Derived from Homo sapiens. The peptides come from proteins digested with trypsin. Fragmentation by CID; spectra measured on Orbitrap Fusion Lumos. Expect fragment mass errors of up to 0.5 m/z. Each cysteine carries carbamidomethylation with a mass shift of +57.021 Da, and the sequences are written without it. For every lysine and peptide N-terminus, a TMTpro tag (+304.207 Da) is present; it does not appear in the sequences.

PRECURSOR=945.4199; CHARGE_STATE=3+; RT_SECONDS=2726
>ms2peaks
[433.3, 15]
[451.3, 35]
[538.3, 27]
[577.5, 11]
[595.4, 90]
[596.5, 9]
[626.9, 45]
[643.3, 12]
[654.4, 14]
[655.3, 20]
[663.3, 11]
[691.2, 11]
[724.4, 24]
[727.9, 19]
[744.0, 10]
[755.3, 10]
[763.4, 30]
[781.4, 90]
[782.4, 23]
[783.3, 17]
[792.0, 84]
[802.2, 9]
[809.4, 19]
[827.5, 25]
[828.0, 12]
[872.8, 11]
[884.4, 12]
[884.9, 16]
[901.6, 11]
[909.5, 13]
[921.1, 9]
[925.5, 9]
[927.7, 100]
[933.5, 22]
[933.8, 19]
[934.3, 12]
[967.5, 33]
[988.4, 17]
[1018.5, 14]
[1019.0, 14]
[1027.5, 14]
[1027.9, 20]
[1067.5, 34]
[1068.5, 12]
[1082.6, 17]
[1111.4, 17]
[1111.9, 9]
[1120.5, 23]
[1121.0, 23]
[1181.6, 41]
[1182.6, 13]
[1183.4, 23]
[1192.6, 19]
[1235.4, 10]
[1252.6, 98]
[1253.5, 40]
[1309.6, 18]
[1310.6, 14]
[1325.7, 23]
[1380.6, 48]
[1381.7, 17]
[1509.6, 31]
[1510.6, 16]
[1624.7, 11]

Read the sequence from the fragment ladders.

The precursor at m/z 945.4199 with charge 3+ has a neutral mass of 2833.238 Da.

y ladder as read from the C-terminus, with water plus a proton (19.018) as the base:
y1 451.3: +432.3 = K(+304.21)
y2 538.3: +87.0 = S
y3 595.4: +57.1 = G
y4 724.4: +129.0 = E
y5 781.4: +57.0 = G
y? 967.5: +186.1 = a gap (could be W, or A + D, or E + G, or S + V, in either order)
y? 1082.6: +115.1 = D
y? 1325.7: +243.1 = a gap (could be D + Q, or E + N, or G + W, or R + S, in either order)
From the last y ion to the whole peptide (MH+): 1508.5 = a gap (residues unknown)

Reading the b ions from the N-terminus, with a proton (1.007) as the start:
b? 809.4: +808.4 = a gap (residues unknown)
b? 1067.5: +258.1 = a gap consistent with E + E
b? 1181.6: +114.1 = N
b? 1252.6: +71.0 = A
b? 1309.6: +57.0 = G
b? 1380.6: +71.0 = A
b? 1509.6: +129.0 = E
b? 1624.7: +115.1 = D

b 1624.7 plus y 1082.6 differs from the neutral mass plus two protons by 128.0 = Q

These singly charged ions give only part of the sequence: <gap 808.4><gap 258.1>NAGAEDQD<gap 186.1>GEGSK.

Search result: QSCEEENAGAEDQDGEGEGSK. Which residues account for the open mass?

808.4: (+304.21)-QSC(+57.02)E, 808.371 by calculation
258.1: EE, 258.085 by calculation
186.1: GE, 186.064 by calculation
The peptide's calculated mass is 2833.244 Da.

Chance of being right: 0.99
Fragment assignments: b1 or y1-18 = 433.3; y1 = 451.3; y2 = 538.3; y3 = 595.4; y3+i = 596.5; b8^2 = 626.9; y10-18^2 = 654.4; y10^2 or b3-17 = 663.3; y4 = 724.4; y11^2 = 727.9; b11^2 = 755.3; y12^2 = 763.4; y5 = 781.4; y5+i = 782.4; y13^2 = 792.0; b4 = 809.4; y14^2 = 827.5; y15^2 = 884.4; b14-18^2 = 925.5; y7 = 967.5; b16-18^2 = 1018.5; b16^2 = 1027.9; b6 = 1067.5; b6+i = 1068.5; y8 = 1082.6; b18^2 = 1120.5; b7 = 1181.6; b7+i = 1182.6; b20-18^2 = 1183.4; b8 = 1252.6; b8+i = 1253.5; b9 = 1309.6; b9+i = 1310.6; y10 = 1325.7; b10 = 1380.6; b10+i = 1381.7; b11 = 1509.6; b11+i = 1510.6; b12 = 1624.7